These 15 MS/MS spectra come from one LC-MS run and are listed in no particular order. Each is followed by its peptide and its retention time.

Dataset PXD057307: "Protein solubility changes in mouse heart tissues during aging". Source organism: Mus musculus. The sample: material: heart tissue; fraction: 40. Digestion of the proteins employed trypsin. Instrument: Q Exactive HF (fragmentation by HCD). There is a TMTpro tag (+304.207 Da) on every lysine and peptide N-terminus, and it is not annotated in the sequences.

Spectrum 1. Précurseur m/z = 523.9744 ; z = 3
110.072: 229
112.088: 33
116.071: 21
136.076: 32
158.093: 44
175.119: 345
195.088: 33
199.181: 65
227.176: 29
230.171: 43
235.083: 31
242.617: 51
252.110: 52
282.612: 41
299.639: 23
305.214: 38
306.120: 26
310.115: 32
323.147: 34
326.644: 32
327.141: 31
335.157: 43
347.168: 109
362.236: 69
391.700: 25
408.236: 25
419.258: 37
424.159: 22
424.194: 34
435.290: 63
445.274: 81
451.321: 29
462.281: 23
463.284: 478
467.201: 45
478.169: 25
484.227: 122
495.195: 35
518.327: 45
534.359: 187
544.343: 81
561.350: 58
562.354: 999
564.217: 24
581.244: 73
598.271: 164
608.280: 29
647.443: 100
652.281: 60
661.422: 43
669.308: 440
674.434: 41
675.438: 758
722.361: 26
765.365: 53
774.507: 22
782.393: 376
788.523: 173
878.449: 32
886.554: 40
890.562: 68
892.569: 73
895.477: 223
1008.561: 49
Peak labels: 110.072 -> Imm-H, 112.088 -> Imm-R-NH3, 158.093 -> y1-NH3+, 175.119 -> y1+, 195.088 -> HG internal, 199.181 -> II-CO internal, 227.176 -> II internal, 242.617 -> y4++, 252.110 -> NH internal, 299.639 -> y5++, 305.214 -> whole tag, 310.115 -> HGD internal, 323.147 -> ANH internal, 326.644 -> y6-NH3++, 335.157 -> y6++, 347.168 -> y3+, 362.236 -> b1+, 391.700 -> y7++, 424.159 -> NHGD internal, 435.290 -> a2+, 445.274 -> b2-H2O+, 463.284 -> b2+, 467.201 -> y4-NH3+, 484.227 -> y4+, 534.359 -> a3+, 544.343 -> b3-H2O+, 562.354 -> b3+, 581.244 -> y5-NH3+, 598.271 -> y5+, 647.443 -> a4+, 652.281 -> y6-NH3+, 669.308 -> y6+, 675.438 -> b4+, 765.365 -> y7-NH3+, 782.393 -> y7+, 788.523 -> b5+, 878.449 -> y8-NH3+, 895.477 -> y8+, 1008.561 -> y9+
Likeliest peptide: GTVIIIANHGDR [99%]
Elution time: 31.4 minutes

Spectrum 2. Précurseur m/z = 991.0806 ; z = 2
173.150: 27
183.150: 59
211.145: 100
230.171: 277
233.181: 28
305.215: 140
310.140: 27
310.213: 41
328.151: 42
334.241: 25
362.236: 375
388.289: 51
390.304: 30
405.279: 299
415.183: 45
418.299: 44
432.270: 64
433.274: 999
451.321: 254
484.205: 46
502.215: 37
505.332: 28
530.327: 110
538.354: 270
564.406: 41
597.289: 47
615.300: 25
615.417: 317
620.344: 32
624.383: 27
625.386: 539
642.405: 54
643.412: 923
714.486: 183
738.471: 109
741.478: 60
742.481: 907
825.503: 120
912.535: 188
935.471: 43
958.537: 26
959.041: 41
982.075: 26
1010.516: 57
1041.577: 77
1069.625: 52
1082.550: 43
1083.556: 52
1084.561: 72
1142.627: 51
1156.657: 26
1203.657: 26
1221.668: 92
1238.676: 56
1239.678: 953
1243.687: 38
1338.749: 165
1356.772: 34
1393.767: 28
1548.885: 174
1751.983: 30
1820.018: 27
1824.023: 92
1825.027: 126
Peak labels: 183.150 -> PI-CO internal, 211.145 -> PI internal, 305.215 -> whole tag, 310.140 -> PTE-H2O internal, 310.213 -> PIV internal, 328.151 -> PTE internal, 334.241 -> a1+, 362.236 -> b1+, 405.279 -> a2+, 415.183 -> PTES internal, 433.274 -> b2+, 451.321 -> y1+, 502.215 -> PTESS internal, 530.327 -> b3+, 538.354 -> y2+, 615.300 -> PTESSI internal, 615.417 -> a4+, 620.344 -> y9++, 625.386 -> y3+, 643.412 -> b4+, 714.486 -> a5+, 738.471 -> y4+, 742.481 -> b5+, 825.503 -> y5+, 912.535 -> y6+, 982.075 -> p-H2O++, 1041.577 -> y7+, 1069.625 -> b8+, 1142.627 -> y8+, 1156.657 -> b9+, 1221.668 -> y9-H2O+, 1239.678 -> y9+, 1243.687 -> b10+, 1338.749 -> y10+, 1356.772 -> b11+, 1548.885 -> y12+
Likeliest peptide: GAPIVPTESSISSK [99%]
Elution time: 50.6 minutes

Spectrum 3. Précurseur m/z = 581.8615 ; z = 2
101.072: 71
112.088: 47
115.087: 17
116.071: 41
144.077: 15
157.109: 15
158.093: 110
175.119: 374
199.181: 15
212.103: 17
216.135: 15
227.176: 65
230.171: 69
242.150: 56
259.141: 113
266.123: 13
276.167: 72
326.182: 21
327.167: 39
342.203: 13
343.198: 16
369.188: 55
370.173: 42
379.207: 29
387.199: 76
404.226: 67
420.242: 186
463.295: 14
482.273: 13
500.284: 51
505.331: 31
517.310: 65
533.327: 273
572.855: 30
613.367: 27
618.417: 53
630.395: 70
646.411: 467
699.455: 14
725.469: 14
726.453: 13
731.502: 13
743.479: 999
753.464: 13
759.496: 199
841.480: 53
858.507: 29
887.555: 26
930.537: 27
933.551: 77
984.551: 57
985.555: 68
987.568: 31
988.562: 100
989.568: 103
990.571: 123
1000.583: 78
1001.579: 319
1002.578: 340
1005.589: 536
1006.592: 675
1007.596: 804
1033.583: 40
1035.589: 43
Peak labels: 101.072 -> Imm-Q, 112.088 -> Imm-R-NH3, 157.109 -> y1-H2O+, 158.093 -> y1-NH3+, 175.119 -> y1+, 199.181 -> LL-CO internal, 227.176 -> LL internal, 242.150 -> LQ internal, 259.141 -> y2-NH3+, 276.167 -> y2+, 343.198 -> LQT internal, 387.199 -> y3-NH3+, 404.226 -> y3+, 420.242 -> b1+, 500.284 -> y4-NH3+, 505.331 -> a2+, 517.310 -> y4+, 533.327 -> b2+, 572.855 -> p-H2O++, 613.367 -> y5-NH3+, 618.417 -> a3+, 630.395 -> y5+, 646.411 -> b3+, 725.469 -> y6-H2O+, 726.453 -> y6-NH3+, 731.502 -> a4+, 743.479 -> y6+, 759.496 -> b4+, 887.555 -> b5+
Likeliest peptide: DLLLQTR [99%]
Elution time: 44.2 minutes

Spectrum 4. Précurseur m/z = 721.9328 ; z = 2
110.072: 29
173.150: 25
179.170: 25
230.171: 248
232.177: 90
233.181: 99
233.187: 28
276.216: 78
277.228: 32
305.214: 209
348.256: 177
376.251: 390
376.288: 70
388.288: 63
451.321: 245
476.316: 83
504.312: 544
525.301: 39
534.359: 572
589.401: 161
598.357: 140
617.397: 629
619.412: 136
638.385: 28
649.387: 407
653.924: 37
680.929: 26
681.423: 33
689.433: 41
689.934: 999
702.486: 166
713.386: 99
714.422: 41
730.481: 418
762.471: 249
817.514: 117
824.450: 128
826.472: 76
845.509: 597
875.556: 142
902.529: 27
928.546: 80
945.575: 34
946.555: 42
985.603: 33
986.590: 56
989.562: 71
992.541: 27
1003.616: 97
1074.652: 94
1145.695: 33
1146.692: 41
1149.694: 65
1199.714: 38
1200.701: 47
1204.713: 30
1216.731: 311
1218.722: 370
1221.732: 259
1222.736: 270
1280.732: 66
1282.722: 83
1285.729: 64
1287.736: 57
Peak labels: 305.214 -> whole tag, 348.256 -> a1+, 376.251 -> b1+, 451.321 -> y1+, 476.316 -> a2+, 504.312 -> b2+, 525.301 -> y6-H2O++, 534.359 -> y2-CH4SO+, 589.401 -> a3+, 598.357 -> y2+, 617.397 -> b3+, 649.387 -> y3-CH4SO+, 689.934 -> p-CH4SO++, 702.486 -> a4+, 713.386 -> y3+, 730.481 -> b4+, 762.471 -> y4-CH4SO+, 817.514 -> a5+, 826.472 -> y4+, 845.509 -> b5+, 875.556 -> y5-CH4SO+, 928.546 -> b6-CH4SO+, 992.541 -> b6+, 1003.616 -> y6-CH4SO+
Likeliest peptide: AQLIDM[Oxidation]K [99%]
Elution time: 38.7 minutes

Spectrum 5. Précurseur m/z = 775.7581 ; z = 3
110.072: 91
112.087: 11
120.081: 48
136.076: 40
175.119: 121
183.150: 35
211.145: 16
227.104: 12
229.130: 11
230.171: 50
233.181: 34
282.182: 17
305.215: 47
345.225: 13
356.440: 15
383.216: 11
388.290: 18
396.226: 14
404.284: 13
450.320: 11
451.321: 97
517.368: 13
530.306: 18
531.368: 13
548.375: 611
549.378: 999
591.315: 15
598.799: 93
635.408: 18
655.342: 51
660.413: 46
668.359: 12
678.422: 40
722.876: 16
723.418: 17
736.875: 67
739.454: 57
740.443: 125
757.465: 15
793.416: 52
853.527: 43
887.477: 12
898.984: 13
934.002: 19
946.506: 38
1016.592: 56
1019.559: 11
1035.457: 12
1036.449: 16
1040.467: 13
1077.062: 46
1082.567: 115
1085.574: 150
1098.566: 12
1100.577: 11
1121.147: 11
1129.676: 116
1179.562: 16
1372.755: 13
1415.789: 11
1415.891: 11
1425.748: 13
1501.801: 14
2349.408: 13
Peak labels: 112.087 -> Imm-R-NH3, 120.081 -> Imm-F, 136.076 -> Imm-Y, 175.119 -> y1+, 229.130 -> y2-NH3+, 282.182 -> PIA internal, 305.215 -> whole tag, 345.225 -> y3+, 396.226 -> PIAN internal, 530.306 -> y5+, 598.799 -> b7++, 655.342 -> b8++, 668.359 -> b3+, 723.418 -> y7-NH3+, 736.875 -> b9++, 740.443 -> y7+, 793.416 -> b10++, 853.527 -> y8+, 934.002 -> b13++, 946.506 -> y16++, 1016.592 -> y9+, 1129.676 -> y10+, 1179.562 -> b7-NH3+, 1372.755 -> y12+, 1501.801 -> y13+
Likeliest peptide: ESFREQDIYLPIANVAR [99%]
Elution time: 71.8 minutes

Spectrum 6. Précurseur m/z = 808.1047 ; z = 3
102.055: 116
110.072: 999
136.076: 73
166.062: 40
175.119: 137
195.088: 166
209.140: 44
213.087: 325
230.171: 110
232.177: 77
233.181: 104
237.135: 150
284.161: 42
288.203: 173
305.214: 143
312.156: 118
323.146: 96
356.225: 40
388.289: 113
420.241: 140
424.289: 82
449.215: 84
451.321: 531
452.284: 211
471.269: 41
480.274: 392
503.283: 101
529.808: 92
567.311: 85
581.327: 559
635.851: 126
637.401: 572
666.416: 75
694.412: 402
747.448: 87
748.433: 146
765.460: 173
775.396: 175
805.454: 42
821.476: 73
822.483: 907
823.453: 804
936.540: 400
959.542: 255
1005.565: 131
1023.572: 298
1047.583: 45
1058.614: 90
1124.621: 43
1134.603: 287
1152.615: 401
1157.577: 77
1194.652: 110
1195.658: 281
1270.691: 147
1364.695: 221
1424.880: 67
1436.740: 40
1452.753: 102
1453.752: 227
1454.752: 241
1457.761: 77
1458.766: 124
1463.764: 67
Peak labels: 102.055 -> Imm-E, 110.072 -> Imm-H, 195.088 -> HG internal, 209.140 -> VH-CO internal, 213.087 -> PD internal, 237.135 -> VH internal, 305.214 -> whole tag, 312.156 -> PDV internal, 323.146 -> HGQ internal, 424.289 -> a1+, 449.215 -> PDVH internal, 451.321 -> y1+, 452.284 -> b1+, 480.274 -> y5++, 529.808 -> y6++, 581.327 -> b2+, 635.851 -> y8++, 637.401 -> y2+, 666.416 -> a3+, 694.412 -> b3+, 747.448 -> y3-H2O+, 748.433 -> y3-NH3+, 765.460 -> y3+, 822.483 -> y4+, 823.453 -> b4+, 936.540 -> b5+, 959.542 -> y5+, 1005.565 -> b6-H2O+, 1023.572 -> b6+, 1058.614 -> y6+, 1124.621 -> a7+, 1134.603 -> b7-H2O+, 1152.615 -> b7+, 1270.691 -> y8+, 1364.695 -> b9+, 1463.764 -> b10+
Likeliest peptide: FEIELSEPDVHGQWK [99%]
Elution time: 76.0 minutes

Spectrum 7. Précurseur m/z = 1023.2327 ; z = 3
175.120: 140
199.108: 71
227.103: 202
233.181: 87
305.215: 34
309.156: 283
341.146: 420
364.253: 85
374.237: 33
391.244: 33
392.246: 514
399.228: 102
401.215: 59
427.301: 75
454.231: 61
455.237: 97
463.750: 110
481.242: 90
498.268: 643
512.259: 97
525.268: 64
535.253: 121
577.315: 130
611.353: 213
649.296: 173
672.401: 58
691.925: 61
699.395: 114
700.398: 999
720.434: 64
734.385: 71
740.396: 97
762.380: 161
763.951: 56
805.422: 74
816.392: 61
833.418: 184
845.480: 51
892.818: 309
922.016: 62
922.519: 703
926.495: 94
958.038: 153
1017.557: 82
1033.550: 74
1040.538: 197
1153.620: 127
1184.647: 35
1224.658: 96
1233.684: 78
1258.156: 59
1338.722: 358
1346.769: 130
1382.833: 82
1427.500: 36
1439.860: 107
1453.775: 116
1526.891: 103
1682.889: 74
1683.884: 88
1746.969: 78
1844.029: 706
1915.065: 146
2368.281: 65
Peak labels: 175.120 -> y1+, 199.108 -> PE-CO internal, 227.103 -> PE internal, 305.215 -> whole tag, 309.156 -> PPN internal, 341.146 -> NPE internal, 364.253 -> a1+, 392.246 -> b1+, 401.215 -> y3+, 454.231 -> PENI internal, 481.242 -> y4-NH3+, 498.268 -> y4+, 525.268 -> PENIA internal, 535.253 -> PPNPE internal, 611.353 -> y5+, 649.296 -> PPNPEN internal, 672.401 -> a4+, 691.925 -> y9++, 700.398 -> b4+, 720.434 -> y10++, 740.396 -> y6+, 763.951 -> y11++, 845.480 -> y12++, 892.818 -> y22+++, 922.519 -> y14++, 926.495 -> b6+, 958.038 -> y15++, 1017.557 -> p-NH3+++, 1040.538 -> b7+, 1153.620 -> b8+, 1184.647 -> y19++, 1224.658 -> b9+, 1338.722 -> y22++, 1382.833 -> y9+, 1439.860 -> y10+, 1526.891 -> y11+, 1746.969 -> y13+, 1844.029 -> y14+, 1915.065 -> y15+, 2368.281 -> y19+
Likeliest peptide: SPPNPENIAPGYSGPLKEIPPER [99%]
Elution time: 61.9 minutes

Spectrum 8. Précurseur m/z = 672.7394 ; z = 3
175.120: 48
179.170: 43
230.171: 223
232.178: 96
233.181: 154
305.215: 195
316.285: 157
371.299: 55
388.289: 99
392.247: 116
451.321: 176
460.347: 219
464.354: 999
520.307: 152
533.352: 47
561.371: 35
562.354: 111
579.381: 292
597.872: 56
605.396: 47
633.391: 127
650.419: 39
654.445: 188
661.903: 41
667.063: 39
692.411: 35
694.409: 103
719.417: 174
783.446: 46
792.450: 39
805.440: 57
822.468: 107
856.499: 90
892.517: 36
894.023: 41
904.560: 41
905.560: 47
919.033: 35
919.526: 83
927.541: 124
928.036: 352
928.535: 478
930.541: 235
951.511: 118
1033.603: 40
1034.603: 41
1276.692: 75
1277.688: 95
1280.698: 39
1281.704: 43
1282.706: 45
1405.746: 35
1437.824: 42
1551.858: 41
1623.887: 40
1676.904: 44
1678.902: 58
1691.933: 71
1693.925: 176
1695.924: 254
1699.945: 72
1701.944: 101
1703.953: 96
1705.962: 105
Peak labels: 305.215 -> whole tag, 392.247 -> b1+, 451.321 -> y1+, 520.307 -> b2+, 533.352 -> b4++, 561.371 -> y2-H2O+, 562.354 -> y2-NH3+, 579.381 -> y2+, 597.872 -> b5++, 605.396 -> a3+, 633.391 -> b3+, 661.903 -> b6++, 667.063 -> p-NH3+++, 692.411 -> y6++, 694.409 -> y3+, 719.417 -> b7++, 783.446 -> b8++, 805.440 -> y4-NH3+, 822.468 -> y4+, 951.511 -> y5+, 1437.824 -> b7+
Likeliest peptide: SQLKEQDQK [99%]
Elution time: 20.8 minutes

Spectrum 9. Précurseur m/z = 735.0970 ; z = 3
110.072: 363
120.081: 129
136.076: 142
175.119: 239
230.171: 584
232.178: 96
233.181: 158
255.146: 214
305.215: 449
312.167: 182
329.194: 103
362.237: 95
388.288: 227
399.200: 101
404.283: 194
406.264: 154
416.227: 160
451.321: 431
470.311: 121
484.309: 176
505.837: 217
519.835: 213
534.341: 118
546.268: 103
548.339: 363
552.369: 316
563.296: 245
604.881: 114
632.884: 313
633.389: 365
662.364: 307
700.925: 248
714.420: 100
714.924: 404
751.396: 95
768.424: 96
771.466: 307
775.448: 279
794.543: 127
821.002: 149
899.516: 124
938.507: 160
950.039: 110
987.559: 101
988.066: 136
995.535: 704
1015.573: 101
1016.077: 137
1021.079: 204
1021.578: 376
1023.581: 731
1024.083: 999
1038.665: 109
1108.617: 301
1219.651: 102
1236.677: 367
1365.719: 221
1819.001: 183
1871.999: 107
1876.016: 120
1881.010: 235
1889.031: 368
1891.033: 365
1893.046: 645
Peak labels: 120.081 -> Imm-F, 136.076 -> Imm-Y, 175.119 -> y1+, 255.146 -> y2-NH3+, 305.215 -> whole tag, 312.167 -> y3-NH3+, 329.194 -> y3+, 399.200 -> y4-NH3+, 406.264 -> b1+, 416.227 -> y4+, 484.309 -> b3++, 546.268 -> y5-NH3+, 548.339 -> b4++, 563.296 -> y5+, 604.881 -> b5++, 633.389 -> b6++, 662.364 -> y6+, 714.924 -> b7++, 771.466 -> b8++, 775.448 -> y7+, 821.002 -> b9++, 899.516 -> y13++, 938.507 -> y8+, 995.535 -> y9+, 1108.617 -> y10+, 1219.651 -> y11-NH3+, 1236.677 -> y11+, 1365.719 -> y12+
Likeliest peptide: TKEQLGYIVFSGPR [99%]
Elution time: 67.7 minutes

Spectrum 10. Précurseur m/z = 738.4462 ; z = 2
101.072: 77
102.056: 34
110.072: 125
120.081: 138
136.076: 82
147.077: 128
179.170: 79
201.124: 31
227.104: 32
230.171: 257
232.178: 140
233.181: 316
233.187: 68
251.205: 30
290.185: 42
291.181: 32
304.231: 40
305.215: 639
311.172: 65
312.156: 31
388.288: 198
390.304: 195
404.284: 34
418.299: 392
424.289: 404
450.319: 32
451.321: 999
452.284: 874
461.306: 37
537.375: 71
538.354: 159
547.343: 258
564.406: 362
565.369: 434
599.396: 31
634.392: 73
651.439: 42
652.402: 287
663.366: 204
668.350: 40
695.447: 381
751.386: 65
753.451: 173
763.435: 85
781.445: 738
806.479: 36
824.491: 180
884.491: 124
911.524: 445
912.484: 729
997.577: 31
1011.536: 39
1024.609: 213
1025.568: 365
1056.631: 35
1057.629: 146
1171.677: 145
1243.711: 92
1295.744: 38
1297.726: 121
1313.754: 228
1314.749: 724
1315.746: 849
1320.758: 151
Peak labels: 102.056 -> Imm-E, 120.081 -> Imm-F, 201.124 -> LS internal, 305.215 -> whole tag, 424.289 -> a1+, 451.321 -> y1+, 452.284 -> b1+, 537.375 -> a2+, 564.406 -> y2+, 565.369 -> b2+, 634.392 -> b3-H2O+, 652.402 -> b3+, 695.447 -> y3+, 753.451 -> a4+, 763.435 -> b4-H2O+, 781.445 -> b4+, 806.479 -> y4-H2O+, 824.491 -> y4+, 884.491 -> a5+, 911.524 -> y5+, 912.484 -> b5+, 997.577 -> a6+, 1024.609 -> y6+, 1025.568 -> b6+
Likeliest peptide: FLSEMLK [99%]
Elution time: 86.9 minutes

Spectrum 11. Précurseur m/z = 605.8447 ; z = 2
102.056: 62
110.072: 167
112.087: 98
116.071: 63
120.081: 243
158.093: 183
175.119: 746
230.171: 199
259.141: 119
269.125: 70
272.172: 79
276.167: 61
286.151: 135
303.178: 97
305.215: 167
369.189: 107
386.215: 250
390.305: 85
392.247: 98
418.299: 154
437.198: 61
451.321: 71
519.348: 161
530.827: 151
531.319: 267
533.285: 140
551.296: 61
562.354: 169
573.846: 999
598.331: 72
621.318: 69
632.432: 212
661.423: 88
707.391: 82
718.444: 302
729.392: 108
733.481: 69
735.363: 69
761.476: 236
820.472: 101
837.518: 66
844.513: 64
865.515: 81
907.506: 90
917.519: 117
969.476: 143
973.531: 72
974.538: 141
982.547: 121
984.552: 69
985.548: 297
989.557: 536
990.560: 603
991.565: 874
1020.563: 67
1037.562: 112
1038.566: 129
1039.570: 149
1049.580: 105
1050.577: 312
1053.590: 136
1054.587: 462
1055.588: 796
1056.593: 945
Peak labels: 102.056 -> Imm-E, 112.087 -> Imm-R-NH3, 158.093 -> y1-NH3+, 175.119 -> y1+, 286.151 -> y2-NH3+, 303.178 -> y2+, 305.215 -> whole tag, 386.215 -> y3-CH4SO+, 390.305 -> a1+, 418.299 -> b1+, 519.348 -> b2+, 573.846 -> p-CH4SO++, 632.432 -> b3+, 729.392 -> y6-CH4SO+, 733.481 -> a4+, 761.476 -> b4+, 844.513 -> b5-CH4SO+
Likeliest peptide: LTLEM[Oxidation]QR [99%]
Probably mixed in: SLGVGFATR, 2+, precursor 606.36. Ions: 276.167 -> y2+, 551.296 -> y5+, 562.354 -> b3+, 661.423 -> b4+, 707.391 -> y7+, 718.444 -> b5+, 820.472 -> y8+, 865.515 -> b6+
Elution time: 42.3 minutes

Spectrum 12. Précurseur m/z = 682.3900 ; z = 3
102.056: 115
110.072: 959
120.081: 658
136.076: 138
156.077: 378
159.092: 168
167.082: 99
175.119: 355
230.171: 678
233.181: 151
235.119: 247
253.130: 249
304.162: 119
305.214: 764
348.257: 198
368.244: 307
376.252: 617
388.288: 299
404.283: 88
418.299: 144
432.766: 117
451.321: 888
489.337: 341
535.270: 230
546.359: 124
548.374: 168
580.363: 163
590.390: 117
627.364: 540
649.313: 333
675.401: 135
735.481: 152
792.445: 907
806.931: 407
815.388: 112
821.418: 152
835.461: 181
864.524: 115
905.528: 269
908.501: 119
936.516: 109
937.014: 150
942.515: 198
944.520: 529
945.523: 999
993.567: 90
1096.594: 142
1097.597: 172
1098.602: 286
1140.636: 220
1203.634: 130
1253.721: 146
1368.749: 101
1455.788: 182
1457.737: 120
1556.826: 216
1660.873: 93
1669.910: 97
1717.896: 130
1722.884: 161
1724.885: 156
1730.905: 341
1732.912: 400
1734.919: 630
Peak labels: 102.056 -> Imm-E, 120.081 -> Imm-F, 305.214 -> whole tag, 348.257 -> a1+, 368.244 -> y3++, 376.252 -> b1+, 432.766 -> y4++, 451.321 -> y1+, 489.337 -> b2+, 590.390 -> b3+, 627.364 -> y7++, 735.481 -> y3+, 792.445 -> b5+, 835.461 -> y11++, 864.524 -> y4+, 905.528 -> b6+, 993.567 -> y5+, 1140.636 -> y6+, 1253.721 -> y7+, 1368.749 -> y8+, 1455.788 -> y9+, 1556.826 -> y10+, 1669.910 -> y11+
Likeliest peptide: ALTSDIFEEQRK [99%]
Elution time: 53.5 minutes

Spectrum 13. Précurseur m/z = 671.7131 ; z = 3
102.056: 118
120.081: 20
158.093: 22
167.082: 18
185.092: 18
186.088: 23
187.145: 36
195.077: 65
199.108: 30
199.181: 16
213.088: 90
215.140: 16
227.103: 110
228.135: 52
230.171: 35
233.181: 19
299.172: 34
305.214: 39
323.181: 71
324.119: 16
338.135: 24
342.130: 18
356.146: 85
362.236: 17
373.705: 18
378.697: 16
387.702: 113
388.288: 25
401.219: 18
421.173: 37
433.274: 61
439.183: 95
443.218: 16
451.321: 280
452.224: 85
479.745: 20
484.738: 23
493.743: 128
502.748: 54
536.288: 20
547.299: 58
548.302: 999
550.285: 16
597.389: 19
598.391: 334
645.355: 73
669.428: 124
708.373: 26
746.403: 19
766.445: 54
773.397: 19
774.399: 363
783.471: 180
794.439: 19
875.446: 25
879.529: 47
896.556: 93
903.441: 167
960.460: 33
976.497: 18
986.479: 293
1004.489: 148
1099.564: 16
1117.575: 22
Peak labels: 102.056 -> Imm-E, 120.081 -> Imm-F, 158.093 -> NA-CO internal, 185.092 -> DP-CO internal, 186.088 -> NA internal, 187.145 -> TI-CO internal, 199.108 -> PE-CO internal, 213.088 -> DP internal, 215.140 -> TI internal, 227.103 -> PE internal, 228.135 -> LN internal, 299.172 -> LNA internal, 305.214 -> whole tag, 324.119 -> DPE-H2O internal, 338.135 -> PEE-H2O internal, 342.130 -> DPE internal, 356.146 -> PEE internal, 362.236 -> b1+, 433.274 -> b2+, 451.321 -> y1+, 548.302 -> b3+, 598.391 -> y2+, 645.355 -> b4+, 669.428 -> y3+, 746.403 -> a5+, 766.445 -> y4-NH3+, 774.399 -> b5+, 783.471 -> y4+, 875.446 -> a6+, 879.529 -> y5-NH3+, 896.556 -> y5+, 903.441 -> b6+, 976.497 -> a7+, 986.479 -> b7-H2O+, 1004.489 -> b7+, 1099.564 -> b8-H2O+, 1117.575 -> b8+
Likeliest peptide: GADPEETILNAFK [99%]
Elution time: 85.3 minutes

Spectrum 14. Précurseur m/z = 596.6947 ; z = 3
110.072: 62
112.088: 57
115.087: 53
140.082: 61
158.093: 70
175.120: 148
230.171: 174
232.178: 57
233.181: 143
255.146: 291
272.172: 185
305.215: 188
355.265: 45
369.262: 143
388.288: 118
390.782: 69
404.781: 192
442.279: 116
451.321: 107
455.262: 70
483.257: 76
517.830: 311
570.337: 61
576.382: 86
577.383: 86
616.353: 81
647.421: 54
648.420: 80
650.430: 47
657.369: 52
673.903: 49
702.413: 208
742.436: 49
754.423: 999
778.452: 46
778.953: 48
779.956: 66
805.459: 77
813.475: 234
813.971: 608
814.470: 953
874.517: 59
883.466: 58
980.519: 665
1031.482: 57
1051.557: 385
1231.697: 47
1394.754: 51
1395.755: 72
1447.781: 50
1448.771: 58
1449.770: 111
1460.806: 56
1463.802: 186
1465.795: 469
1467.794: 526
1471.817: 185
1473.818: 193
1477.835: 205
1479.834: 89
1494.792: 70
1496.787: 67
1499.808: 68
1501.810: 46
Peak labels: 112.088 -> Imm-R-NH3, 158.093 -> y1-NH3+, 175.120 -> y1+, 255.146 -> y2-NH3+, 272.172 -> y2+, 305.215 -> whole tag, 369.262 -> b1++, 404.781 -> b2++, 442.279 -> y4+, 483.257 -> PSQGL internal, 517.830 -> b4++, 570.337 -> y5+, 657.369 -> y6+, 673.903 -> b7++, 702.413 -> b8++, 754.423 -> y7+, 883.466 -> y8+, 980.519 -> y9+, 1051.557 -> y10+
Likeliest peptide: KAPEPSQGLPR [99%]
Elution time: 25.1 minutes

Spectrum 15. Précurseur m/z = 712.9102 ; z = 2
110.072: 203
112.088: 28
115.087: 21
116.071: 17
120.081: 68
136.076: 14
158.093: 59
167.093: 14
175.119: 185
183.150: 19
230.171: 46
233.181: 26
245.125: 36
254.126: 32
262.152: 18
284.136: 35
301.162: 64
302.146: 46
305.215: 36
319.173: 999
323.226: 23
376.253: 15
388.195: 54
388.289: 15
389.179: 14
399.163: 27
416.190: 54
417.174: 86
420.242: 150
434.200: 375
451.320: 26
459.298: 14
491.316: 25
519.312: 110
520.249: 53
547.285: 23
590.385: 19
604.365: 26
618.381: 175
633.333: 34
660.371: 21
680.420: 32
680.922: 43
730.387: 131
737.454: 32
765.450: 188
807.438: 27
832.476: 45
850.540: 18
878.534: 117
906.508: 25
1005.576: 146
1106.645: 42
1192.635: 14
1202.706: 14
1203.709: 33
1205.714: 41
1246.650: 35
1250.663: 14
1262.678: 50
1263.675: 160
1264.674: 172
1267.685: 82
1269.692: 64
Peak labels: 112.088 -> Imm-R-NH3, 120.081 -> Imm-F, 158.093 -> y1-NH3+, 175.119 -> y1+, 245.125 -> y2-NH3+, 262.152 -> y2+, 301.162 -> y3-H2O+, 302.146 -> y3-NH3+, 305.215 -> whole tag, 319.173 -> y3+, 416.190 -> y4-H2O+, 417.174 -> y4-NH3+, 420.242 -> b1+, 434.200 -> y4+, 459.298 -> VVFL internal, 491.316 -> a2+, 519.312 -> b2+, 547.285 -> y5+, 590.385 -> a3+, 618.381 -> b3+, 660.371 -> y6+, 737.454 -> a4+, 765.450 -> b4+, 807.438 -> y7+, 850.540 -> a5+, 878.534 -> b5+, 906.508 -> y8+, 1005.576 -> y9+, 1106.645 -> b7+
Likeliest peptide: DVVFLIDGSR [99%]
Elution time: 68.0 minutes